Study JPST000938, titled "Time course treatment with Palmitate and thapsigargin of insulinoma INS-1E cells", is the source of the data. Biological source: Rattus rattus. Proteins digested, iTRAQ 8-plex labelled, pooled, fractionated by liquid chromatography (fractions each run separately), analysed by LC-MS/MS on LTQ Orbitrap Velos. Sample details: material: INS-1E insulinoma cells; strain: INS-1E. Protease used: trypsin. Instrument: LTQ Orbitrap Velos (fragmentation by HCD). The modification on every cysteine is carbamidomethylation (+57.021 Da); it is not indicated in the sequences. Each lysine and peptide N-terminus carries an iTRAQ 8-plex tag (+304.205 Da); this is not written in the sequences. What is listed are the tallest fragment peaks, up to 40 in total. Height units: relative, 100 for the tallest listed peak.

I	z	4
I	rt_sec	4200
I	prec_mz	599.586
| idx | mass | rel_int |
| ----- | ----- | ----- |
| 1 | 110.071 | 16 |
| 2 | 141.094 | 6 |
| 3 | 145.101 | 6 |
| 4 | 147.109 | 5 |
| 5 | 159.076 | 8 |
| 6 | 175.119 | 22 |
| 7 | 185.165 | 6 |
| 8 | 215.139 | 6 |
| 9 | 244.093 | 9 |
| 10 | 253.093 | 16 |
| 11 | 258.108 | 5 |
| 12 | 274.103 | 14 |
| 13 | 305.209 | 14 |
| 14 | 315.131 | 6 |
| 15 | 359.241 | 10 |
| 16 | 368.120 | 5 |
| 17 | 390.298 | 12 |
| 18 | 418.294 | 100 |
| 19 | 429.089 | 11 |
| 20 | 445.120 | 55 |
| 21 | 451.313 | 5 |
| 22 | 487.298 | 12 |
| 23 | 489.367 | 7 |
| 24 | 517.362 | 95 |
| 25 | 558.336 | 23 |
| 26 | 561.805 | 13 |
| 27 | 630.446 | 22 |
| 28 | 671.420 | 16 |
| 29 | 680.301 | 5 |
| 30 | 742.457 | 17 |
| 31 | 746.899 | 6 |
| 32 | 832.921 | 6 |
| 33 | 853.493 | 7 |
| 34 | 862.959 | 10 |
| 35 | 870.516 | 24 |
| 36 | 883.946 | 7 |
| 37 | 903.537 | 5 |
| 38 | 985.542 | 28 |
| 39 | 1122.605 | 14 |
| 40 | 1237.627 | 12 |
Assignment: IVITGDAALDHDQALAQAIR
Reliability: 99%
Formula: C97[13C]7H175N30[15N]O33 | Bond coverage: 15 of 19 | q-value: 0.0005 | Measured neutral mass: 2394.315 Da | Stretches of unproven order: G5-D6, A7-L9, A18-I19
Ions assigned: {"110.071": "imm H", "159.076": "TG internal", "175.119": "y1", "215.139": "IT internal", "244.093": "DQ internal", "253.093": "DH internal", "258.108": "DAA internal", "274.103": "TGD internal", "305.209": "cleaved tag", "315.131": "DQA internal", "359.241": "y3", "368.120": "DHD internal", "390.298": "a1", "418.294": "b1", "487.298": "y4", "489.367": "a2", "517.362": "b2", "558.336": "y5", "561.805": "y10^2", "630.446": "b3", "671.420": "y6", "742.457": "y7", "746.899": "y14^2", "832.921": "y16^2", "853.493": "y8-NH3", "862.959": "b14^2", "870.516": "y8", "903.537": "b6", "985.542": "y9", "1122.605": "y10", "1237.627": "y11"}